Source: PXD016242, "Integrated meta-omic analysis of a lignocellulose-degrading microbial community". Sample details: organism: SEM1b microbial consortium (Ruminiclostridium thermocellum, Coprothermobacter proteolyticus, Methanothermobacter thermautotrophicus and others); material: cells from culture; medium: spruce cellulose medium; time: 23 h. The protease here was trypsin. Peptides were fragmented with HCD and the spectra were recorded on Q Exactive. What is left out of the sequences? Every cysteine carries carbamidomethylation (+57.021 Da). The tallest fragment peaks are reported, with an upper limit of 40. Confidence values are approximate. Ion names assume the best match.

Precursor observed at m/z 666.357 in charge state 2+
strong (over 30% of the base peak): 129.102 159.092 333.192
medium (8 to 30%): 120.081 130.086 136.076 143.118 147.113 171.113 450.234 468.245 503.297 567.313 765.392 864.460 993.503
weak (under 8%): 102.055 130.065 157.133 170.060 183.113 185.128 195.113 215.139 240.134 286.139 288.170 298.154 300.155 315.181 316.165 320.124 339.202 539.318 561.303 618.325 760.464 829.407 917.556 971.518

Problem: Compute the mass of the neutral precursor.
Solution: Take the m/z, subtract 1.00728, multiply what remains by 2, and you get 1330.699 Da.

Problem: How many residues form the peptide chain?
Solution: Length: 11 residues.

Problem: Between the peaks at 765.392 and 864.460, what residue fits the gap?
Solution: The distance between the peaks is 99.068, which fits the residue mass of valine (V), 99.068.

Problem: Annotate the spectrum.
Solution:
147.113 → y1 +K
333.192 → y2 +W
503.297 → y4 +GI
618.325 → y5 +D
765.392 → y6 +F
864.460 → y7 +V
993.503 → y8 +E
561.303 → y9++ +K
339.202 → b3 +(pyro)-QVK
468.245 → b4 +E
567.313 → b5 +V
829.407 → b7 +FD
129.102 → y1-H2O
130.086 → y1-NH3
315.181 → y2-H2O
316.165 → y2-NH3
450.234 → b4-H2O
183.113 → a2
539.318 → a5
143.118 → internal GI-CO
171.113 → internal GI
286.139 → internal DGI
320.124 → internal FDG
102.055 → imm. E
120.081 → imm. F
159.092 → imm. W

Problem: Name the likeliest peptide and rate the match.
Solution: (pyro)-QVKEVFDGIWK (0.99)